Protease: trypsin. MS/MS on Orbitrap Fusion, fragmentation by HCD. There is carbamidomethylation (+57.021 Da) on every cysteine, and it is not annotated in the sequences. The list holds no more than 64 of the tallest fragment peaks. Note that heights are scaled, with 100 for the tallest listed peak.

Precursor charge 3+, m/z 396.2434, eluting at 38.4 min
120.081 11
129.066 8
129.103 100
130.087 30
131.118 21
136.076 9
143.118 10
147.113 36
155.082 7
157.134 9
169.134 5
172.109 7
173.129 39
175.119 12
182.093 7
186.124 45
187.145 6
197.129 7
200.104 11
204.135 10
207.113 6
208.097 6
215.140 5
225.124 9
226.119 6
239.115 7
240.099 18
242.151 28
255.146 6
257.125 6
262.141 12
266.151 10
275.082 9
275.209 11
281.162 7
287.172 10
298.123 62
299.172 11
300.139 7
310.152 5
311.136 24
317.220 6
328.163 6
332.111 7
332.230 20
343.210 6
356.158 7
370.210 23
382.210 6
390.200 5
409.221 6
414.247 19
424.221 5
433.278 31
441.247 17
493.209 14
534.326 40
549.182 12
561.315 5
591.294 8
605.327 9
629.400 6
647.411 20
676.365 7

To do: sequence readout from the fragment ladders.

Precursor: m/z 396.2434; charge: 3+; neutral mass: 1185.708 Da.

The y ladder begins at 19.018 (water plus a proton) and is read from the C-terminus:
y1 147.113: +128.095 = K
y2 275.209: +128.096 = K
y3 332.230: +57.021 = G
y4 433.278: +101.048 = T
y5 534.326: +101.048 = T
y6 647.411: +113.085 = L/I
Whole peptide (MH+) minus the last y ion: 539.30 = a gap of unknown composition

b series (read from the N-terminus; start 1.007, a proton):
b2 242.151: +241.144 = maybe L/I + Q; order not shown
b3 370.210: +128.059 = Q
b4 441.247: +71.037 = A

Given the precursor mass, the b ion at 441.247 and the y ion at 647.411 break bonds that are 99.06 apart: V

So far the sequence reads [241.144]QAVLTTGKK, with masses in place of the unread parts. Leu and Ile weigh the same, so both are written L.

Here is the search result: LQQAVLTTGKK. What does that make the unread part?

241.144 = LQ (calculated 241.143)
Calculated mass 1185.708 Da; observed 1185.708 Da.

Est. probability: 0.99
Fragment ions:
129.103  y1-H2O
130.087  y1-NH3
147.113  y1
225.124  b2-NH3
242.151  b2
275.209  y2
287.172  internal TGK
299.172  internal QAV
328.163  internal QQA
332.230  y3
370.210  b3
424.221  b4-NH3
433.278  y4
441.247  b4
534.326  y5
629.400  y6-H2O
647.411  y6